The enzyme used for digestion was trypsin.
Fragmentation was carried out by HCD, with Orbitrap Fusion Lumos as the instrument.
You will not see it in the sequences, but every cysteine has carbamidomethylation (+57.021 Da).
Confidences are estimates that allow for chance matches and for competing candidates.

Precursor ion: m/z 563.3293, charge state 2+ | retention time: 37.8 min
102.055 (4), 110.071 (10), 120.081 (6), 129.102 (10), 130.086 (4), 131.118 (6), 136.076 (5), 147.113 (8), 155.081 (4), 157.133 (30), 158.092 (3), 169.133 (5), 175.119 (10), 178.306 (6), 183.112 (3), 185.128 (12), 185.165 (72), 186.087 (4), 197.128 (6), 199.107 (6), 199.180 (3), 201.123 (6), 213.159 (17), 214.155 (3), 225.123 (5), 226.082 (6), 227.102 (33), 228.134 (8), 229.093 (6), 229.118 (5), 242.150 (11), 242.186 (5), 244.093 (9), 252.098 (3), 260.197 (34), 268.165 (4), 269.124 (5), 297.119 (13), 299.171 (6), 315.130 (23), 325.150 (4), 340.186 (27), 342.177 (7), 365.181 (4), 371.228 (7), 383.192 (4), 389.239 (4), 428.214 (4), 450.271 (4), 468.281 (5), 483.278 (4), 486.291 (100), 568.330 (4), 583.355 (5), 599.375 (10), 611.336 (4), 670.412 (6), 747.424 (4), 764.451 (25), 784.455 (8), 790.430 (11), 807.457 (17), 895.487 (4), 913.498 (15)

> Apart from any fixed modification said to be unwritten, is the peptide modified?
No reportable modification.

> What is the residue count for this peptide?
Peptide length = 10 residues.

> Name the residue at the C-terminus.
K = lysine.

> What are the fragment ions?
102.055 imm(E), 129.102 y1-H2O, 130.086 y1-NH3, 147.113 y1, 157.133 int(AL-CO), 158.092 int(NA-CO), 185.128 int(AL), 185.165 a2, 186.087 int(NA), 199.107 int(PE-CO), 201.123 int(VE-CO), 213.159 b2, 226.082 int(EN-H2O), 227.102 int(PE), 229.118 int(VE), 242.186 y2-H2O, 244.093 int(EN), 260.197 y2, 297.119 int(ENA-H2O), 299.171 int(NAL), 315.130 int(ENA), 340.186 int(LPE), 371.228 y3-H2O, 389.239 y3, 428.214 int(ENAL), 468.281 y4-H2O, 486.291 y4, 599.375 y5, 670.412 y6, 784.455 y7, 895.487 y8-H2O, 913.498 y8

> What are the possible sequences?
- LVENALPELK - 99%

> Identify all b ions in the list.
b2.

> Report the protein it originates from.
Malate dehydrogenase, mitochondrial (O3P69_005965, A0AAW0U470), residues 317 to 326.

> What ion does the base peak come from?
You are looking at y4 at m/z 486.291, which corresponds to the last 4 residues (PELK), charge 1+.